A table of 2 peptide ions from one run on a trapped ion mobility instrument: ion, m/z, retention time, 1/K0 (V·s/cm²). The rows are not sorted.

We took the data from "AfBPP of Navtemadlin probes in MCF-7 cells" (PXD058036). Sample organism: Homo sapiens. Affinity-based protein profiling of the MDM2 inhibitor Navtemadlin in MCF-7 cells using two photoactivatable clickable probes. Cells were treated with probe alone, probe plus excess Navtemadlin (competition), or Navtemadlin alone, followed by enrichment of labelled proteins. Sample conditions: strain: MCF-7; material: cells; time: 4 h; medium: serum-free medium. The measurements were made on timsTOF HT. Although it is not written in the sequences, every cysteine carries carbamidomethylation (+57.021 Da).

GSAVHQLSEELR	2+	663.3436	7.1	0.956
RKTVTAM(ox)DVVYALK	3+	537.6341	8.2	0.865